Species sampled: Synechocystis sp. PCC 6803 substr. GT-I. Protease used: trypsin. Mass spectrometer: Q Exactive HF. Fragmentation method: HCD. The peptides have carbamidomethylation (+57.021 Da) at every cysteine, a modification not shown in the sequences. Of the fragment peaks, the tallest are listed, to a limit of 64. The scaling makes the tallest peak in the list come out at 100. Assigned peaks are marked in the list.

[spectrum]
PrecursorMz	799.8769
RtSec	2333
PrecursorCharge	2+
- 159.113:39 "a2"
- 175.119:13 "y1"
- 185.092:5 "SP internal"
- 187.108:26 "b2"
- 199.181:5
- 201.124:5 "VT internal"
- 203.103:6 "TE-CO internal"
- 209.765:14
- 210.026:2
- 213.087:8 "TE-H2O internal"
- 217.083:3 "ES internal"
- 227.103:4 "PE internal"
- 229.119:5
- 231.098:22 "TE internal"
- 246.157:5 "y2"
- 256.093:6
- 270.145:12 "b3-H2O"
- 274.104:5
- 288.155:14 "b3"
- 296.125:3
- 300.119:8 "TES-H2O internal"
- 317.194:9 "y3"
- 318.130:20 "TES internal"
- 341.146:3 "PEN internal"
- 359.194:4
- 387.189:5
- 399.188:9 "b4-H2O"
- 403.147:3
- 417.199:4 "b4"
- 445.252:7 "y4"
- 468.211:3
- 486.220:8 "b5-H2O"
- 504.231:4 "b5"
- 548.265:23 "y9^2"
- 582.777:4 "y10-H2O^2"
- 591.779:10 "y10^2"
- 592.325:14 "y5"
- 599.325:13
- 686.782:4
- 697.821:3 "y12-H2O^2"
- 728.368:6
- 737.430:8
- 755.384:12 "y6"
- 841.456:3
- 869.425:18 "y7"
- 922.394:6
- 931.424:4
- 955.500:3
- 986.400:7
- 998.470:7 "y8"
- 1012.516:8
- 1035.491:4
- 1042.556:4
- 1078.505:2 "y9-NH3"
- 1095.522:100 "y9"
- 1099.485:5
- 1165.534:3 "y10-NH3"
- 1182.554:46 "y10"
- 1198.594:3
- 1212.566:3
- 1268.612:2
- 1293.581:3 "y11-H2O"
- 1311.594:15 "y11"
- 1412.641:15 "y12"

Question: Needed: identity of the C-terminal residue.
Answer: Arginine, written R.

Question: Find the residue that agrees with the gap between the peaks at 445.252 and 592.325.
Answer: The gap amounts to 147.073; the matching residue is phenylalanine (F) at residue mass 147.068.

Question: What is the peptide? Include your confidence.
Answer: SVTESPENYFQAAR
Confidence in the match: confident
Apparently also in the isolation window: DSAEWGNLEPAQQR/2 at m/z 800.87, with b3 = 274.104 | b4 = 403.147 | y5 = 599.325 | y6 = 728.368 | y7 = 841.456 | y8 = 955.500 | y9 = 1012.516 | y10 = 1198.594